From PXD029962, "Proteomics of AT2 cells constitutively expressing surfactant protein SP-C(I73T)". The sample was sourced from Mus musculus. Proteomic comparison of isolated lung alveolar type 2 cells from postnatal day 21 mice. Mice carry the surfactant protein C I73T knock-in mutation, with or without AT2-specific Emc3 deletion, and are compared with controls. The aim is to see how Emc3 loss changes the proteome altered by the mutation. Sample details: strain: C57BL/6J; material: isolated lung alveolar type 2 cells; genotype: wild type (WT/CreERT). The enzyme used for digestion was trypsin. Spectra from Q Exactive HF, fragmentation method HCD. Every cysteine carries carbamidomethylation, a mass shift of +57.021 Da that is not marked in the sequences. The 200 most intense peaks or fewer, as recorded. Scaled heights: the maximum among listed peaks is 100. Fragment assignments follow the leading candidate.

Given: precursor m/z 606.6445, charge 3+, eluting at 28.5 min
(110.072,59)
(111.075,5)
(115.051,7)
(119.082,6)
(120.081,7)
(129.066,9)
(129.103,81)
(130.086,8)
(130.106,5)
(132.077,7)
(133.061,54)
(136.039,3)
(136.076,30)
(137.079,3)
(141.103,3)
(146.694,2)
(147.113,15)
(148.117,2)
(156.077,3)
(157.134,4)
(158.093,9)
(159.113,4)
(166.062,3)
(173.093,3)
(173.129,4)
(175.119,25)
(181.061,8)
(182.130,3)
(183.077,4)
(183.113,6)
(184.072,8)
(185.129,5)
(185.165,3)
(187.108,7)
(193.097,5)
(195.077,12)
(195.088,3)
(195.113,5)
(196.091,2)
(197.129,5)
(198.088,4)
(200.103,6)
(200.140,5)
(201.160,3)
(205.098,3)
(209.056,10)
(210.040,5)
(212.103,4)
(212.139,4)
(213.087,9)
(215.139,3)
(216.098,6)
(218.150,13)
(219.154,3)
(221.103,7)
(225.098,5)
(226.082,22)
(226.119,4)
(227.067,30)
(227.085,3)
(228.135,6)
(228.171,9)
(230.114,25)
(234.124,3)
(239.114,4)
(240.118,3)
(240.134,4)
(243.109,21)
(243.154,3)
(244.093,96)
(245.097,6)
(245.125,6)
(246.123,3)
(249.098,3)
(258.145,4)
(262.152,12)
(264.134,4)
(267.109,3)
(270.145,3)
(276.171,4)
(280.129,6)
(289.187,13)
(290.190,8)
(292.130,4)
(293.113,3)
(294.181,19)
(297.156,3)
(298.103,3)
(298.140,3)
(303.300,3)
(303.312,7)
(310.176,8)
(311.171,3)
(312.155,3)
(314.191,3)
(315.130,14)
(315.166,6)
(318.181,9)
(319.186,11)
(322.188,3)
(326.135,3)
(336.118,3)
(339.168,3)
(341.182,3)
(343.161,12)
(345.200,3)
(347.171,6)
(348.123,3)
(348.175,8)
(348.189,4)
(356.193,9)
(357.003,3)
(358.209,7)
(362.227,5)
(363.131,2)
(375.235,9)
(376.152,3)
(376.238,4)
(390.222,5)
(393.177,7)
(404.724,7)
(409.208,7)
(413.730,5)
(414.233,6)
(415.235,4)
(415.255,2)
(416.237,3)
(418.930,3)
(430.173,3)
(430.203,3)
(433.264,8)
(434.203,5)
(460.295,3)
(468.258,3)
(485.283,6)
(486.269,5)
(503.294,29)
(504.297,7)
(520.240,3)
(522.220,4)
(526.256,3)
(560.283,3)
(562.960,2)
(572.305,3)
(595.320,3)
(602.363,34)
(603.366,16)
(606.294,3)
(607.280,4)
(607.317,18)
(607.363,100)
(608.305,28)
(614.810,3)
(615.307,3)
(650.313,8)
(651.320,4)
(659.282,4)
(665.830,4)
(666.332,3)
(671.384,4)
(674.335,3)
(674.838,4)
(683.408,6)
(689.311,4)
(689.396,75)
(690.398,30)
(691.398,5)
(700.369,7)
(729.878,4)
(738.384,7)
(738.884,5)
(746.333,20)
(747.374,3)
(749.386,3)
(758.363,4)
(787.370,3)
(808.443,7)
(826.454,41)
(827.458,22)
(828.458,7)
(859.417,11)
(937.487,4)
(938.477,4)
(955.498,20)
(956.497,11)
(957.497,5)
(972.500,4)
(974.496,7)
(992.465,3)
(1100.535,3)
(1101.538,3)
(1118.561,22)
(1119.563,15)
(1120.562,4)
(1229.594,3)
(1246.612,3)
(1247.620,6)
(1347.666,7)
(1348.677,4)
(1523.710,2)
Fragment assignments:
244.093: b2
689.396: y6
110.072: H immonium
826.454: y7
602.363: y5
227.067: b2-NH3
690.398: y6 iso1
136.076: Y immonium
503.294: y4
175.119: y1
230.114: int TQ
827.458: y7 iso1
1118.561: y9
226.082: b2-H2O
955.498: y8
603.366: y5 iso1
1119.563: y9 iso1
343.161: b3
262.152: y2
956.497: y8 iso1
228.171: int VK
158.093: y1-NH3
375.235: y3
404.724: y7-H2O++
187.108: int SV
828.458: y7 iso2
504.297: y4 iso1
1347.666: y11
393.177: int TQY
700.369: b6
738.384: y12++
808.443: y7-H2O
358.209: y3-NH3
245.125: y2-NH3
228.135: int QV
245.097: b2 iso1
216.098: a2
485.283: y4-H2O
315.166: a3
200.140: int QV-CO
111.075: H immonium iso1
413.730: y7++
225.098: int HS
486.269: y4-NH3
738.884: y12++ iso1
691.398: y6 iso2
957.497: y8 iso2
729.878: y12-NH3++
292.130: int QY
937.487: y8-H2O
212.103: int TQ-H2O
1120.562: y9 iso2
159.113: int SV-CO
239.114: int EH-CO
522.220: int TQYE
671.384: y6-H2O
665.830: y11-NH3++
376.238: y3 iso1
674.838: y11++ iso1
1348.677: y11 iso1
938.477: y8-NH3
264.134: int QY-CO
430.173: int YEH
572.305: b5
674.335: y11++
267.109: int EH
615.307: y10-H2O++ iso1
249.098: int EH-H2O
1229.594: y10-NH3
992.465: b8
1246.612: y10
614.810: y10-H2O++
227.085: b2-H2O iso1
666.332: y11-NH3++ iso1
293.113: int YE
345.200: y6++
137.079: Y immonium iso1
326.135: b3-NH3
Rank 1: DQVKTQYEHSVQISR
Reliability: secure, 99%
Molecular formula: C77H124N24O27
Share of listed intensity explained: 50%
Bond coverage: 13 of 14
Protein's organism: Mus musculus
Measured neutral mass: 1816.912 Da
Stretches of unproven order: D1-Q2